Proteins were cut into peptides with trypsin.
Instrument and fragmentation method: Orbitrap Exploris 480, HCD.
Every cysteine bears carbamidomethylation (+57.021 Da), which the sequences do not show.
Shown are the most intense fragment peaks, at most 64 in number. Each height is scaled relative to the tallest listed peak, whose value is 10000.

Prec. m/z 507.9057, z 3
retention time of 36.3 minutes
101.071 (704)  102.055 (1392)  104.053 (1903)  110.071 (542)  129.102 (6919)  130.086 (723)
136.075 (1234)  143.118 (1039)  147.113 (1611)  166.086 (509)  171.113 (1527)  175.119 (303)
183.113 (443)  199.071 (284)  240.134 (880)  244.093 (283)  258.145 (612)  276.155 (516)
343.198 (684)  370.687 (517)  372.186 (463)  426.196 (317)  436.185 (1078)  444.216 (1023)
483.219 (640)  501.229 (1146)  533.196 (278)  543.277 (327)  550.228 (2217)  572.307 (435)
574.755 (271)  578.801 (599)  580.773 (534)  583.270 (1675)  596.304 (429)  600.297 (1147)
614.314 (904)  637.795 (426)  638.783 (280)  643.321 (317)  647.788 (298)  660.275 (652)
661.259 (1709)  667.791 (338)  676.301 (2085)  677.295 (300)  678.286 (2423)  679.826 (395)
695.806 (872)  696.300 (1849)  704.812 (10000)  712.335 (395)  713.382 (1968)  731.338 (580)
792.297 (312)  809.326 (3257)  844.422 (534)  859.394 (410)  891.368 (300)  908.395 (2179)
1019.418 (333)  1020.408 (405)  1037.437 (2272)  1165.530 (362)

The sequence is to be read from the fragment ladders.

Taking the precursor at m/z 507.9057 with its charge of 3+, we get a neutral mass of 1520.695 Da.

The y-ion series, read from the C-terminus, with a start of 19.018 (water plus a proton):
y1 147.113: +128.095 = K
y2 276.155: +129.042 = E
y3 436.185: +160.030 = C(+57.02)
y4 550.228: +114.043 = N
y5 678.286: +128.058 = Q
y6 809.326: +131.040 = M
y7 908.395: +99.069 = V
y8 1037.437: +129.042 = E
y9 1165.530: +128.093 = K
From the last y ion to the intact peptide (MH+): 356.17 = an unassigned stretch

b series, read from the N-terminus, starting from a proton (1.007):
b2 171.113: +170.106 = a gap consistent with A + V, or G + L/I
b? 614.314: +443.201 = an unassigned stretch
b? 713.382: +99.068 = V
b? 844.422: +131.040 = M

The complement of y 1165.530 lies 186.07 from b 171.113: a gap consistent with W, or A + D, or E + G

Putting the steps together: [170.106][186.07]KEVMQNCEK. This is not a full sequence.

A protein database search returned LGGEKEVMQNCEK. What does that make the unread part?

170.106 = LG (calculated 170.106)
186.07 = GE (calculated 186.064)
Peptide mass: 1520.696 Da (calculated).

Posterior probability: 99%
Fragment matches: 147.113 (y1+), 276.155 (y2+), 436.185 (y3+), 550.228 (y4+), 678.286 (y5+), 809.326 (y6+), 908.395 (y7+), 1037.437 (y8+), 1165.530 (y9+), 583.270 (y9++), 647.788 (y10++), 676.301 (y11++), 704.812 (y12++), 171.113 (b2+), 614.314 (b6+), 713.382 (b7+), 844.422 (b8+), 129.102 (y1-H2O+), 130.086 (y1-NH3+), 258.145 (y2-H2O+), 533.196 (y4-NH3+), 660.275 (y5-H2O+), 661.259 (y5-NH3+), 792.297 (y6-NH3+), 891.368 (y7-NH3+), 1019.418 (y8-H2O+), 1020.408 (y8-NH3+), 574.755 (y9-NH3++), 638.783 (y10-H2O++), 667.791 (y11-NH3++), 695.806 (y12-H2O++), 696.300 (y12-NH3++), 596.304 (b6-H2O+), 143.118 (a2+), 244.093 (int GGE), 372.186 (int GGEK), 101.071 (immonium Q), 102.055 (immonium E), 104.053 (immonium M)